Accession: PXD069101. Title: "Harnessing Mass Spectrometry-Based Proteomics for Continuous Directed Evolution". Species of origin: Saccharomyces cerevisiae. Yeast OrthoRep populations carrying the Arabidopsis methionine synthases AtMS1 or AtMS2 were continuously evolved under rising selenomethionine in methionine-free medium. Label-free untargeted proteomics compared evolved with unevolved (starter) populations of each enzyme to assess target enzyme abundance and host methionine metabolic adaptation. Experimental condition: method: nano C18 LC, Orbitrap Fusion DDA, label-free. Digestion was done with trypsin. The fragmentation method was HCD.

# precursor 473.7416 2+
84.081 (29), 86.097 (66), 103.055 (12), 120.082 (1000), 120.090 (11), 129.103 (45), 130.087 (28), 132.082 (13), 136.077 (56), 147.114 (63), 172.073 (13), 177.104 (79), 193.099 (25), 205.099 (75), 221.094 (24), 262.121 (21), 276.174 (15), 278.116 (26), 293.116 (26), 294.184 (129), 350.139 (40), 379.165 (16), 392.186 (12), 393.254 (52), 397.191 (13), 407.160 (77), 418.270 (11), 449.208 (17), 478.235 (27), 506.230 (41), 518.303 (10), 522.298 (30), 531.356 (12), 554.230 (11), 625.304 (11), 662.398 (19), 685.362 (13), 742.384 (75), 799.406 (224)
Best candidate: FGGYEVFK - confident
Modifications: none
Theoretical neutral mass: 945.4596 Da
Intensity explained: 89%
Bond coverage: 7 of 7
Taxon: Saccharomyces cerevisiae
Order not fixed by the main ion series: none
Marked peaks: Imm-K-NH3 = 84.081, Imm-F = 120.082, y1-H2O = 129.103, y1-NH3 = 130.087, Imm-Y = 136.077, y1 = 147.114, a2 = 177.104, GY-CO internal = 193.099, b2 = 205.099, GY internal = 221.094, b3 = 262.121, y2-H2O = 276.174, GGY internal = 278.116, YE internal = 293.116, y2 = 294.184, GYE internal = 350.139, YEV internal = 392.186, y3 = 393.254, GGYE internal = 407.160, GYEV internal = 449.208, y4 = 522.298, b5 = 554.230, y5 = 685.362, y6 = 742.384, y7 = 799.406